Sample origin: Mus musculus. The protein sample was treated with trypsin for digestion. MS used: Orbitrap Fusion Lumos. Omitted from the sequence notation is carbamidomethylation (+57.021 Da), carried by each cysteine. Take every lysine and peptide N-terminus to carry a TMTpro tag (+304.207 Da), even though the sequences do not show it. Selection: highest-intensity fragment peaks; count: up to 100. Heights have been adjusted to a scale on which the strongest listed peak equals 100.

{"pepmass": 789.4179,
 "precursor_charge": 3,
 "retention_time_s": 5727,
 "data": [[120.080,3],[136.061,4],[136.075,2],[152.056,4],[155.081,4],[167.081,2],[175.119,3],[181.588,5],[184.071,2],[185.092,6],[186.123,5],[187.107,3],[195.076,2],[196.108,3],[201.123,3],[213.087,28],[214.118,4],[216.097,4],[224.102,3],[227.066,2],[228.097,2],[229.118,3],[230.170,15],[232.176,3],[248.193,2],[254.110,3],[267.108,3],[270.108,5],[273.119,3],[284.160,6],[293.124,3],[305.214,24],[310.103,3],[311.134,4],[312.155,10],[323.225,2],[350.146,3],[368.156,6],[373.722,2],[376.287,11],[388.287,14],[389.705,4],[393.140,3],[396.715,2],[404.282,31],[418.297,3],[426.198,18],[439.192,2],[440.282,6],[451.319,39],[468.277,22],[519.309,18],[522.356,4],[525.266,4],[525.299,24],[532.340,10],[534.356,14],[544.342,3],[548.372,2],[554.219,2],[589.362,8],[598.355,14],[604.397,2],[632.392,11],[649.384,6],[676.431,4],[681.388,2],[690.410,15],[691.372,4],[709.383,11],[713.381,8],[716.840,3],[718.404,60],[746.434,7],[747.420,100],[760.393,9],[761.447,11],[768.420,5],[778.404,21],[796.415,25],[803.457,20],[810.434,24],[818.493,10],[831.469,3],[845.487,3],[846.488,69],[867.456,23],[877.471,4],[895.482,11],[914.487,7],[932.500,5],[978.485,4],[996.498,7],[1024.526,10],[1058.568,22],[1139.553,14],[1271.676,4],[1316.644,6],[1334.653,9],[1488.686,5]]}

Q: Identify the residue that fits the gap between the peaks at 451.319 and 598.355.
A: The observed gap, 147.036, agrees with the residue mass of methionine (M) with oxidation, 147.035.

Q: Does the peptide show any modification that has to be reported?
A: Yes (oxidation on M15).

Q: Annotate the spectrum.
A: y1 (451.319), y2 (598.355), y3 (713.381), y4 (810.434), y5 (867.456), y6 (996.498), b1 (404.282), b2 (519.309), b3 (632.392), b4 (747.420), b5 (846.488), b7 (1058.568), b9 (1271.676), y2-CH4SO (534.356), y3-CH4SO (649.384), y4-CH4SO (746.434), y4-H2O++ (396.715), y5-CH4SO (803.457), y6-CH4SO (932.500), y6-H2O (978.485), a1 (376.287), a3 (604.397), a5 (818.493), int GPD (270.108), int DVP (312.155), int PDVN (426.198), int PDVNV (525.266), tag ion (305.214)

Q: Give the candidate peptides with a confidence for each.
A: VDIDVPDVNVEGPDM[Oxidation]K
Conf.: 99%

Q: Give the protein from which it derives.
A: AHNAK nucleoprotein (Ahnak, E9Q616), residues 4594 to 4609.

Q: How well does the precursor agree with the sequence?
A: Taking 789.4184 as the calculated m/z, the error equals -0.6 ppm.

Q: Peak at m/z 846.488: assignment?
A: The annotation at m/z 846.488 is b5, which stands for the first 5 residues (VDIDV), charge 1+.